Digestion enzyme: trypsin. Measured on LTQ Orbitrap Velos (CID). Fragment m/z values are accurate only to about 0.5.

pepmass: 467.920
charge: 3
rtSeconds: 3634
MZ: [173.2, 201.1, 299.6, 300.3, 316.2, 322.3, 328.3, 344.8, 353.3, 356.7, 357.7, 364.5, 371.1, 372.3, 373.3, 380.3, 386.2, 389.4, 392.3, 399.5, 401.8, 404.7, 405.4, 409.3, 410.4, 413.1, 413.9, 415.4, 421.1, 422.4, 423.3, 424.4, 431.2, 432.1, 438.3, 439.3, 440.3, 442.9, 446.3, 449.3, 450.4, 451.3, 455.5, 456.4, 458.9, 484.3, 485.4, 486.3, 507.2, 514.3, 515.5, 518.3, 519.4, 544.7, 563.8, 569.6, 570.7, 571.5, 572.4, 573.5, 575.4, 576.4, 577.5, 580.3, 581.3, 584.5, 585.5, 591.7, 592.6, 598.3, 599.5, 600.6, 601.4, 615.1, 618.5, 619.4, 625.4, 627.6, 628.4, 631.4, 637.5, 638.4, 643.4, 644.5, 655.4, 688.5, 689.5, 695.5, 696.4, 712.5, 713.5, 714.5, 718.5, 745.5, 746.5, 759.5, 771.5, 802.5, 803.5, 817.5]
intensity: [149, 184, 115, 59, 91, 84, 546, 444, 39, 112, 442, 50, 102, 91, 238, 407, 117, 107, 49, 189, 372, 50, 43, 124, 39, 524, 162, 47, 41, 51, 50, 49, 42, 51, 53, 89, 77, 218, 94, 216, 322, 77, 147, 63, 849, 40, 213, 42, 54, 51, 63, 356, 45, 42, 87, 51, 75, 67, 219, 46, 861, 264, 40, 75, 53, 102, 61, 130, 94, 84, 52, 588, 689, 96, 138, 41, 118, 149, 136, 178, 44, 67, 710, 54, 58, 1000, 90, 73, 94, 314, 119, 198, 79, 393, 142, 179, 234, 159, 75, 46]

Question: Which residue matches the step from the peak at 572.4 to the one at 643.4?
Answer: Taking the difference yields 71.0, in agreement with alanine (A), residue mass 71.0.

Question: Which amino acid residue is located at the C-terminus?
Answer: K, lysine.

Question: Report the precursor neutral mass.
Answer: A neutral mass of 1400.738 Da follows from (m/z − 1.00728) × 3.

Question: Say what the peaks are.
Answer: y3+ (389.4), y4+ (518.3), y5+ (631.4), y5++ (316.2), y6+ (688.5), y6++ (344.8), y7+ (759.5), y7++ (380.3), y11++ (601.4), b5+ (572.4), b6+ (643.4), b6++ (322.3), b7+ (714.5), b7++ (357.7), b8+ (771.5), b8++ (386.2), b9++ (442.9), b11++ (563.8), y3-NH3+ (372.3), b6-H2O+ (625.4), b7-H2O+ (696.4), a2+ (173.2), y4+ isotope (519.4), b5+ isotope (573.5), b6+ isotope (644.5), y6+ isotope (689.5)

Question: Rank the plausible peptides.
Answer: SLLEEAAGLEIEK, probability 0.99

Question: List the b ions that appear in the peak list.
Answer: b5, b6, b7, b8, b9 and b11.

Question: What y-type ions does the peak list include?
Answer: y3, y4, y5, y6, y7 and y11.